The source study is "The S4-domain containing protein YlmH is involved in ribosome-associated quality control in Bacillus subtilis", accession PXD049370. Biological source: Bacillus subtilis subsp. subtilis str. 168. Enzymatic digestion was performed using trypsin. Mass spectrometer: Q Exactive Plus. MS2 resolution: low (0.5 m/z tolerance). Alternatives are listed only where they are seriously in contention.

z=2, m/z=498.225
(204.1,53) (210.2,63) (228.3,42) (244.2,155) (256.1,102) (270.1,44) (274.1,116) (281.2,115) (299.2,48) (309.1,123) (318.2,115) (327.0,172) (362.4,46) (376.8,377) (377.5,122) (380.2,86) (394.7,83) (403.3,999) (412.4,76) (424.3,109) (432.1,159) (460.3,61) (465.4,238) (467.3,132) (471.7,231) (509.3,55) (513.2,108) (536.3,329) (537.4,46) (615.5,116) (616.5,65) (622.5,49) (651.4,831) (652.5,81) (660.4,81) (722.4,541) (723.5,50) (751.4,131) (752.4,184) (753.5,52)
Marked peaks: y2 204.1, y3 318.2, y4 465.4, y5 536.3, y6 651.4, y7 722.4, y8++ 412.4, b3 274.1, b5 460.3, y8-H2O++ 403.3, b3-H2O 256.1, b6-H2O 513.2, b7-H2O 660.4, y5 13C 537.4, y6 13C 652.5, y7 13C 723.5
Top hit: DGTADAFNGK [99%]
Explained intensity: 58%
Source protein: 23S rRNA (guanosine(2553)-2'-O)-methyltransferase RlmP (rlmP, P94538)
Species: Bacillus subtilis
Neutral mass: 994.435 Da
Residues whose order the peaks leave open: D1-G2, G9-K10